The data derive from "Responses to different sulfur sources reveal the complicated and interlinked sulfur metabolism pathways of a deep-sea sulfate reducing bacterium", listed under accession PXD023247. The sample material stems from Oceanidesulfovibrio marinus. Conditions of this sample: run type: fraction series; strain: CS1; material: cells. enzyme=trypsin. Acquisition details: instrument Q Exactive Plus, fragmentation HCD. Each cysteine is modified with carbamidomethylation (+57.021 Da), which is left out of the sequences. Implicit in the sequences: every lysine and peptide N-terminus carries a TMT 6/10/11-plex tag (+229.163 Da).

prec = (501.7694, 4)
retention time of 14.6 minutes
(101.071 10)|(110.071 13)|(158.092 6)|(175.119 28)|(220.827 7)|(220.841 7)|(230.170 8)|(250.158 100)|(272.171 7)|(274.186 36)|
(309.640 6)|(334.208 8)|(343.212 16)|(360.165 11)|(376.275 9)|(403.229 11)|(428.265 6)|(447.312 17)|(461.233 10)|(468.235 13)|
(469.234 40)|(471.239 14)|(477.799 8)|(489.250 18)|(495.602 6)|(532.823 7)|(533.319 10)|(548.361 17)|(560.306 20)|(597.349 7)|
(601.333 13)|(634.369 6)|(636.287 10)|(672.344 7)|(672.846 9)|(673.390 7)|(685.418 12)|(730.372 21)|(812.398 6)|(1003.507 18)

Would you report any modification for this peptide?
Yes, it bears oxidation on M4.

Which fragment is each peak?
* 376.275 = y1+
* 447.312 = y2+
* 548.361 = y3+
* 685.418 = y4+
* 343.212 = y4++
* 428.265 = y6++
* 477.799 = y7++
* 634.369 = y10++
* 489.250 = b3+
* 636.287 = b4+
* 334.208 = y4-H2O++
* 532.823 = y8-H2O++
* 533.319 = y8-NH3++
* 597.349 = y9-NH3++
* 471.239 = b3-H2O+
* 101.071 = imm Q
* 110.071 = imm H
* 230.170 = intact tag

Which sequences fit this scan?
DGSM[+15.9949]TGQQVAVHTAK
P(correct): 99%

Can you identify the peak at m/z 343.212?
The ion y4++ accounts for m/z 343.212: the last 4 residues (HTAK), charge 2+.

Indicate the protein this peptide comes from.
Uncharacterized protein (E8L03_08700, A0ABX6NEH1), residues 51 to 65; the same sequence is also encoded elsewhere (other genes: 1).

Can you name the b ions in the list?
b3 and b4.

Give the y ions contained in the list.
y1, y2, y3, y4, y6, y7 and y10.